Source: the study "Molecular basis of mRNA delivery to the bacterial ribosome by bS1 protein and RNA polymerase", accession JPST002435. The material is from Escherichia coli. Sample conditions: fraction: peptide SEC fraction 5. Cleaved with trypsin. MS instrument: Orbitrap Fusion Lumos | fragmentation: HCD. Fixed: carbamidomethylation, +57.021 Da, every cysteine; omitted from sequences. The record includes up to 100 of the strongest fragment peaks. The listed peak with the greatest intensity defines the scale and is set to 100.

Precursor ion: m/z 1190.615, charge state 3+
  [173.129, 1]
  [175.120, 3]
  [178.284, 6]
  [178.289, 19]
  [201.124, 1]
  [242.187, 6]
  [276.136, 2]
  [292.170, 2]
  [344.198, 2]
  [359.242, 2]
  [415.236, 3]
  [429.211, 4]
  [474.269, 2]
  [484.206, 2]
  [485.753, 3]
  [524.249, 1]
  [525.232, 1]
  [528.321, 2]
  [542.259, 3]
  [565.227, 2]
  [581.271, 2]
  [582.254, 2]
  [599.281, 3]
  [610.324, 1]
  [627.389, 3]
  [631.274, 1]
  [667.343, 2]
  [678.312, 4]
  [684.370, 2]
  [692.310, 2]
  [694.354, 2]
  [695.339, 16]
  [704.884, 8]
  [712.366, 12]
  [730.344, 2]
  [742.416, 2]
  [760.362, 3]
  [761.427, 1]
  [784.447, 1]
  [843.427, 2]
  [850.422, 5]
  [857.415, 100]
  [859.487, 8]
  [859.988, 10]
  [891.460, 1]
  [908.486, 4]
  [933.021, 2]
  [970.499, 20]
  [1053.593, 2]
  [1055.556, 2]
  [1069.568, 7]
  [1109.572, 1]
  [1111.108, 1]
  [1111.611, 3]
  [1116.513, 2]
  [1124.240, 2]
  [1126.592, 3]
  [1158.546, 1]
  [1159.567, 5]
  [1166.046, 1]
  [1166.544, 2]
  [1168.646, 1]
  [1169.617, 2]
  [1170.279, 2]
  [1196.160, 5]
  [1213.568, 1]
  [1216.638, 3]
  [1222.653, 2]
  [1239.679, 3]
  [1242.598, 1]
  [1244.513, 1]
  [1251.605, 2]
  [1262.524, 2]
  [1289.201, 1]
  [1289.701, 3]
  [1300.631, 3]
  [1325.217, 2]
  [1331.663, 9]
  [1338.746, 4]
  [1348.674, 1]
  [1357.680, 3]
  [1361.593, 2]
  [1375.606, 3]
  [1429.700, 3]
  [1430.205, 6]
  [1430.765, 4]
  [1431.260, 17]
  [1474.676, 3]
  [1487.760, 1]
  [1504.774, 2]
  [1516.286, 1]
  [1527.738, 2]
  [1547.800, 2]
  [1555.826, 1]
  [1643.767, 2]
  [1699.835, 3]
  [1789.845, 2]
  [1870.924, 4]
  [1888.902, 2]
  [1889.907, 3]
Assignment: SLFQSM(ox)PDAWGIDQLFPVLPLEGLDQVPERR [0.90]
Modifications: oxidation on M6
Monoisotopic mass: 3568.8024 Da
Matched intensity: 14%
Taxon: Escherichia coli
Precursor neutral mass: 3568.823 Da
Peptide ends: one end was not made by the enzyme
Fragment matches:
859.99: y15^2+ iso1
704.88: y12^2+
859.49: y15^2+
1196.16: y21^2+
1430.77: y25^2+
1289.70: y22^2+ iso1
175.12: y1
1111.61: y19^2+ iso1
1053.59: y18^2+
933.02: y16^2+
692.31: b6-H2O
1547.80: y27^2+
201.12: b2
1111.11: y19^2+
761.43: y13^2+
784.45: y6
173.13: a2
1289.20: y22^2+